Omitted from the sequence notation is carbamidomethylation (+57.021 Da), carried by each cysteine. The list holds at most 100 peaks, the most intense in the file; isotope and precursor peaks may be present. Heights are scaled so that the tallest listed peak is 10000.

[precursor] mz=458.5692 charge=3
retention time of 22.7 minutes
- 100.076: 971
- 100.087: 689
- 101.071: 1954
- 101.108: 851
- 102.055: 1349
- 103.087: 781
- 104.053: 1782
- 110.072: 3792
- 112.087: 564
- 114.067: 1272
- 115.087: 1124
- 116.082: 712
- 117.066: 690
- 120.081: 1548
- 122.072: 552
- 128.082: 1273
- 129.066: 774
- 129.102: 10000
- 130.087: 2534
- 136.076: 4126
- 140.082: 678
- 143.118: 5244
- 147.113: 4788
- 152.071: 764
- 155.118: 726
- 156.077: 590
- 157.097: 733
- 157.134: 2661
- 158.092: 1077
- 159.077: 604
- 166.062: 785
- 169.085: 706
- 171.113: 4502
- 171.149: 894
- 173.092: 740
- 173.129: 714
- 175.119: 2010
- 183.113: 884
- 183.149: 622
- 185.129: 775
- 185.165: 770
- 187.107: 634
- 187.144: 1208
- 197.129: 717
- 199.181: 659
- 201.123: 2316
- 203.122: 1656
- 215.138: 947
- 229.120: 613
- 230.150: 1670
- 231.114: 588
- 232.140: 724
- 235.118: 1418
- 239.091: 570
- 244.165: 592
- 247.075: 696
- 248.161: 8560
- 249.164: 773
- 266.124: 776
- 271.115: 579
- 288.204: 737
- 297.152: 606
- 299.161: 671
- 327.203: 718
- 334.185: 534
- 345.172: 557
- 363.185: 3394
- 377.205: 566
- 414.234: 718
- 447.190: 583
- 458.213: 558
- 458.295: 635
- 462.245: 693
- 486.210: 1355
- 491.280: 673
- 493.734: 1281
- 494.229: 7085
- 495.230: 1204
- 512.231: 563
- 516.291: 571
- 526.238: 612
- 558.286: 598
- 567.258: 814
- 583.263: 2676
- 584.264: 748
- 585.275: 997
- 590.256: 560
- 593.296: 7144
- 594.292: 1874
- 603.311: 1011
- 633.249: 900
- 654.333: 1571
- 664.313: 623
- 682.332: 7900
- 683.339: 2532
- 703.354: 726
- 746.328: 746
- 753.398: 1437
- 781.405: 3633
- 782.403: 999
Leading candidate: VPHGAYGVVMDTK, very high, 99%
Formula: C61H96N16O18S
Calculated monoisotopic mass: 1372.6809 Da
Precursor mass error: +3.5 ppm
Explained intensity: 58%
Backbone bonds with an ion: 9 of 12
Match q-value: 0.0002
Protein match: DNA-directed RNA polymerase subunit beta (rpoB, B0MHE5)
Precursor neutral mass: 1372.686 Da
Labelled peaks:
* 101.07 = int(GA-CO)
* 101.11 = immonium K
* 104.05 = immonium M
* 110.07 = immonium H
* 129.07 = int(GA)
* 129.10 = y_1-H2O
* 130.09 = y_1-NH3
* 136.08 = immonium Y
* 147.11 = y_1
* 157.10 = int(GV)
* 173.09 = y_3-H2O(2+)
* 197.13 = b_2
* 203.12 = int(VM-CO)
* 230.15 = y_2-H2O
* 231.11 = int(VM)
* 235.12 = int(PH)
* 247.08 = int(MD)
* 248.16 = y_2
* 249.16 = y_2 iso1
* 266.12 = int(HGA)
* 297.15 = y_5(2+)
* 334.19 = b_3
* 363.19 = y_3
* 447.19 = int(VMDT)
* 462.25 = b_5
* 494.23 = y_4
* 495.23 = y_4 iso1
* 526.24 = int(PHGAY)
* 583.26 = int(PHGAYG)
* 584.26 = int(PHGAYG) iso1
* 593.30 = y_5
* 654.33 = a_7
* 682.33 = b_7
* 683.34 = b_7 iso1
* 781.41 = b_8
* 782.40 = b_8 iso1

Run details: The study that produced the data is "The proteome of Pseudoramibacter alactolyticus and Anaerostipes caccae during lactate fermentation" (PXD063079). Organisms in this study: Anaerostipes caccae and Pseudoramibacter alactolyticus. Sample conditions: material: cells; time: mid-exponential phase. Enzyme: trypsin. MS instrument: Q Exactive | fragmentation: HCD.